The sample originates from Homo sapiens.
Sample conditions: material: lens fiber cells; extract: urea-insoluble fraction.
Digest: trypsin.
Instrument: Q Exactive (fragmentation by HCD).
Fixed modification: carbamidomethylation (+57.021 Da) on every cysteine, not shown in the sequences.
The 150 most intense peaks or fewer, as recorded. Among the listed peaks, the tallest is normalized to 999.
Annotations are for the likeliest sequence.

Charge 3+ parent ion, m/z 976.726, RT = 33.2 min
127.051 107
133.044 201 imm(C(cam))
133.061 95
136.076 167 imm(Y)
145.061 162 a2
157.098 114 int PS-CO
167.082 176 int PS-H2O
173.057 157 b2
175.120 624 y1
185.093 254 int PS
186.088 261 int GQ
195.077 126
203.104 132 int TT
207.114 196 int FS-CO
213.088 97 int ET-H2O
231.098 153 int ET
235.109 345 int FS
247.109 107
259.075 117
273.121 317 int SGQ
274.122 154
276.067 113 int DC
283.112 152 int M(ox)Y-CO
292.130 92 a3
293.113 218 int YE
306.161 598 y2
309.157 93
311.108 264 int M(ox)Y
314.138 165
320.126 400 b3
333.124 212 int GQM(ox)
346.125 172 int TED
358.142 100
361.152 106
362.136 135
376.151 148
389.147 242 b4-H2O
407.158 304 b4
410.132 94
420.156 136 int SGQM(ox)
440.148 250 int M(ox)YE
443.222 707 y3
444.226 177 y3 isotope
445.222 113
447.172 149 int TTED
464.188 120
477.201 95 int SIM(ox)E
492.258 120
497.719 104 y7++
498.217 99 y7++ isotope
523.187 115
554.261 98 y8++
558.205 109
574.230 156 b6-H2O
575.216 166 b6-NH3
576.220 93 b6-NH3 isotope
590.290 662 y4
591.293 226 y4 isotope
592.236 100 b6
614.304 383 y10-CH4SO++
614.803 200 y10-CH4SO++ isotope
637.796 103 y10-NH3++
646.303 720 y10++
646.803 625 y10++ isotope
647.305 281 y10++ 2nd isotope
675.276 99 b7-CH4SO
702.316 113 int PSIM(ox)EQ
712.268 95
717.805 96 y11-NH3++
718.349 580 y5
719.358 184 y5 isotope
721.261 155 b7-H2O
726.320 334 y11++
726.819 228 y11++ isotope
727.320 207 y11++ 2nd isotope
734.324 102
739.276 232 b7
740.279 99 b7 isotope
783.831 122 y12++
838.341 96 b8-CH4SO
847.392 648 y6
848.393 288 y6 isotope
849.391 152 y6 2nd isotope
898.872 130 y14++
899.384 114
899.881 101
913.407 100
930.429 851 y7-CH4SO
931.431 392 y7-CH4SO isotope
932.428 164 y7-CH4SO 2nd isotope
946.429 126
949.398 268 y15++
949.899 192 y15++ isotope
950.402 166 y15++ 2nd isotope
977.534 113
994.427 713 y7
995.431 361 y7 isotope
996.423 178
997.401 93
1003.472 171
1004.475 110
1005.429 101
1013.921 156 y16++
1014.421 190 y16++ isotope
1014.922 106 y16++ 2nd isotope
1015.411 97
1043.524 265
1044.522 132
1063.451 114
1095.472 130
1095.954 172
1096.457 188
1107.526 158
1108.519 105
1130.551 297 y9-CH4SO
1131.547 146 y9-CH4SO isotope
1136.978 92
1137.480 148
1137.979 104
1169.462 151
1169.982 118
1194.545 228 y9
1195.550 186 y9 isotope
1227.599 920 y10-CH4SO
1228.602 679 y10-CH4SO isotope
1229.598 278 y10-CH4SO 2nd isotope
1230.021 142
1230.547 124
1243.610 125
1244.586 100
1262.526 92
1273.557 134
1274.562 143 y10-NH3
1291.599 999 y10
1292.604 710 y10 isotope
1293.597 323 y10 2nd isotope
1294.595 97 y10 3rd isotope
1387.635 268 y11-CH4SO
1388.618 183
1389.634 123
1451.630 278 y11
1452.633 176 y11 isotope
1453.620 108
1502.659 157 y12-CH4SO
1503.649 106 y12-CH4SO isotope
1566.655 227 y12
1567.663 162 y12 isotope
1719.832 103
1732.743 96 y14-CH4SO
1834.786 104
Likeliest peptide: GDFSGQM(ox)YETTEDCPSIM(ox)EQFHMR
Confidence in the match: confident
Share of listed intensity explained: 79% | Bonds covered: 20 of 23 | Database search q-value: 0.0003 | Organism: Homo sapiens | Neutral mass: 2927.156 Da | Order not shown by the fragments: G1-D2, G5-Q6, T11-E12